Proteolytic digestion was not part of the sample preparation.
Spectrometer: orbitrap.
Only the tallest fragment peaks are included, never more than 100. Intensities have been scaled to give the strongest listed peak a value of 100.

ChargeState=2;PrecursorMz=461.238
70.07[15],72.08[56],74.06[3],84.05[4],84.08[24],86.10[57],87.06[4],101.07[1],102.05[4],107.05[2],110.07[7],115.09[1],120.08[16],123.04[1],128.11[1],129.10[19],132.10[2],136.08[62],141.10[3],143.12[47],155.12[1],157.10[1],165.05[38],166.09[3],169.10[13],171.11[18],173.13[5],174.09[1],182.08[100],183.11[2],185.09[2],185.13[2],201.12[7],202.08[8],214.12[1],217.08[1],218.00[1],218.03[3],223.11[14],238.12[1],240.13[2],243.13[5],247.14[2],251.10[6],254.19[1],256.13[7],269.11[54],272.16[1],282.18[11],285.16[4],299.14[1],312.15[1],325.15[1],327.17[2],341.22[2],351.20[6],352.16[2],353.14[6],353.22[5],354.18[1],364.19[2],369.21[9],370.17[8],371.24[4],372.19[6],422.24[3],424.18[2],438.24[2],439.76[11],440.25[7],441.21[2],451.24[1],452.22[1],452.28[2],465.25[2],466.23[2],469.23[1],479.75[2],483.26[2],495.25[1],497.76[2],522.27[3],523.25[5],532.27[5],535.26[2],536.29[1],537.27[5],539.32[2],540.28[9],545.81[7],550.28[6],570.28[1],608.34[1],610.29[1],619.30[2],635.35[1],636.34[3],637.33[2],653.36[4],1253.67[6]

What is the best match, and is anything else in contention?
AVNSPALSY
How sure: 0.99
Also possible: -

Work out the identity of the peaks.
{"70.07": "immonium P", "72.08": "immonium V", "86.10": "immonium L/I", "87.06": "immonium N", "136.08": "immonium Y", "141.10": "int. PA-CO", "143.12": "a2", "157.10": "int. SP-CO", "169.10": "int. PA", "171.11": "b2", "173.13": "int. LS-CO", "174.09": "int. NS-CO", "182.08": "y1", "183.11": "int. LS-H2O", "185.09": "int. SP", "185.13": "int. AL", "201.12": "int. LS", "202.08": "int. NS", "214.12": "int. VN", "238.12": "int. SPA-H2O", "251.10": "y2-H2O", "256.13": "int. SPA", "269.11": "y2", "272.16": "int. ALS", "282.18": "int. PAL", "285.16": "b3", "299.14": "int. NSP", "354.18": "b4-H2O", "364.19": "y3-H2O", "369.21": "int. SPAL", "370.17": "int. NSPA", "372.19": "b4", "452.22": "b5-NH3", "522.27": "b6-H2O", "523.25": "b6-NH3", "532.27": "y5-H2O", "540.28": "b6", "550.28": "y5", "619.30": "y6-H2O", "635.35": "b7-H2O", "636.34": "b7-NH3", "653.36": "b7"}

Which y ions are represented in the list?
y1, y2 and y5.

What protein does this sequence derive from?
Trafficking kinesin-binding protein 2 (TRAK2, O60296), residues 709 to 717.